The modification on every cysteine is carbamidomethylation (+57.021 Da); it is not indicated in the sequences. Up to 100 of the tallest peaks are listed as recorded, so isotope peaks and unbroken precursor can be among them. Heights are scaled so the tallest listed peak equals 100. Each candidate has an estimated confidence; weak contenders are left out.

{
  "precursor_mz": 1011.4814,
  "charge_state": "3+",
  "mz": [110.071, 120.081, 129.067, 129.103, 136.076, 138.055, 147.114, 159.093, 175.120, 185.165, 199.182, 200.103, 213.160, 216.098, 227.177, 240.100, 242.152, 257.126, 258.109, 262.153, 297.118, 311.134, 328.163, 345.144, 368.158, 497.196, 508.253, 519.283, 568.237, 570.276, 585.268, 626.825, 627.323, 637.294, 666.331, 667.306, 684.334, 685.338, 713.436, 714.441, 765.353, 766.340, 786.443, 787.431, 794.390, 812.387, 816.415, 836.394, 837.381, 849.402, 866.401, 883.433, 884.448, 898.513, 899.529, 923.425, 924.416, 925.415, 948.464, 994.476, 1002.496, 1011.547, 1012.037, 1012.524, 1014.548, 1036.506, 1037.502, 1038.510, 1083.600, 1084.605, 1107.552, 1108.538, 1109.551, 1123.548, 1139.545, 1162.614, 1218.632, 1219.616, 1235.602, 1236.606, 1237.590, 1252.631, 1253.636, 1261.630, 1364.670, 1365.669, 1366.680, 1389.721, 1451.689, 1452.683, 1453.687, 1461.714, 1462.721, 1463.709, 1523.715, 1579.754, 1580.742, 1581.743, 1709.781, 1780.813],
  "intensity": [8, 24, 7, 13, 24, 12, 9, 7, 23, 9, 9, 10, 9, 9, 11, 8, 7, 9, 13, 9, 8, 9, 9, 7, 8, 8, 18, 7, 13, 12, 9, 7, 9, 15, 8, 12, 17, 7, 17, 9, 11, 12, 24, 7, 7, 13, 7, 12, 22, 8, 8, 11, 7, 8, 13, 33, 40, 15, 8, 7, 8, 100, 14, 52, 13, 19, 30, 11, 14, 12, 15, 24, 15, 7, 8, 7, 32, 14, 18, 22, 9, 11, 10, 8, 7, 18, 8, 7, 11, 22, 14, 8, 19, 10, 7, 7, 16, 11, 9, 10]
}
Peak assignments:
- y1, 175.120
- y4, 508.253
- y5, 637.294
- y6, 765.353
- y7, 836.394
- y8, 923.425
- y9, 1036.506
- y10, 1107.552
- y11, 1236.606
- y14, 1523.715
- y16, 1709.781
- y17, 1780.813
- b2, 257.126
- b6, 585.268
- b7, 684.334
- b8, 812.387
- b9, 883.433
- b11, 1139.545
- b12, 1252.631
- b14, 1452.683
- b16, 1580.742
- b2-NH3, 240.100
- b3-NH3, 297.118
- b4-NH3, 368.158
- b5-NH3, 497.196
- b6-NH3, 568.237
- b7-H2O, 666.331
- b7-NH3, 667.306
- b8-H2O, 794.390
- b9-NH3, 866.401
- b10-NH3, 994.476
- b12-NH3, 1235.602
- int GAS, 216.098
- int GAE, 258.109
- int QAQ, 328.163
- int EGAS, 345.144
- immonium F, 120.081
- b7 13C, 685.338
- b12 13C, 1253.636
- b14 13C, 1453.687
- b16 13C, 1581.743
Match: QQGAEAVQAQQLAEGASEQ[Deamidated]ALSAQEGFER
P(correct): 0.45
Not ruled out: QQGAEAVQAQQLAEGASEQALSAQ[Deamidated]EGFER - 0.35
Neutral mass: 3031.422 Da

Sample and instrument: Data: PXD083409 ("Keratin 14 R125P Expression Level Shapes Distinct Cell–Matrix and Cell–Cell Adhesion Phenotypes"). Derived from Homo sapiens. Sample conditions: material: integrin adhesion complexes from keratinocytes; time: 72 h culture; extract: DTBP-crosslinked integrin adhesion complex isolation, in-gel trypsin digestion. enzyme=trypsin. Instrument | Q Exactive HF.